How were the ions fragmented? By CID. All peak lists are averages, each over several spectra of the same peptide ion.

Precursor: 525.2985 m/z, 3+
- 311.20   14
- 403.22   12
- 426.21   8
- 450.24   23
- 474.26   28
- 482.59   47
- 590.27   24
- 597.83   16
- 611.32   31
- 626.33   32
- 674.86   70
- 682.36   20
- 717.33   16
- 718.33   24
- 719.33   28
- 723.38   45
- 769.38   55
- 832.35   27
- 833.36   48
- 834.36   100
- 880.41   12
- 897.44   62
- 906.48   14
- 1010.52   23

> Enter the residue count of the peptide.
15 amino acid residues.

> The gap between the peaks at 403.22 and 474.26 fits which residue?
It works out to 71.04, which fits alanine (A) (residue mass 71.04).

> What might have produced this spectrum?
- KPPGAILQSAHAVER, very strong, 99%

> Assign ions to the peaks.
ion	m/z
y3	403.22
y4	474.26
y5	611.32
y6	682.36
y7	769.38
y8	897.44
y9	1010.52
y11^2+	597.83
y12^2+	626.33
y13^2+	674.86
y13^3+	450.24
y14^2+	723.38
y14^3+	482.59
y8-17	880.41